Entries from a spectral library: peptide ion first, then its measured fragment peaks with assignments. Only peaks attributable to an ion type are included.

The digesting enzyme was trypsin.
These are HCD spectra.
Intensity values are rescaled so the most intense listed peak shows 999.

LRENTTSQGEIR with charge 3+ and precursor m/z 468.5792
101.072 286 immonium Q
102.056 237 immonium E
112.088 201 immonium R-NH3
158.093 264 y1-NH3
159.077 81 int(GE-CO)
169.061 62 int(GE-H2O)
175.120 879 y1
187.072 113 int(GE)
198.088 79 int(NT-H2O)
216.099 219 int(NT)
253.167 484 b2-NH3
270.193 219 b2
271.177 245 y2-NH3
273.120 70 int(SQG)
288.204 999 y2
297.119 71 int(QGE-H2O)
315.130 65 int(QGE)
371.240 80 a3
382.212 75 b3-NH3
399.236 161 b3
417.251 75 y3
457.241 66 y4-NH3
474.269 808 y4
485.284 122 a4
513.281 408 b4
584.316 71 y5-H2O
585.301 320 y5-NH3
586.332 360 a5
596.317 327 b5-H2O
602.327 337 y5
614.328 236 b5
671.353 103 y6-H2O
687.382 107 a6
689.359 645 y6
697.363 86 b6-H2O
715.372 67 b6
790.406 66 y7
Reliability: 99%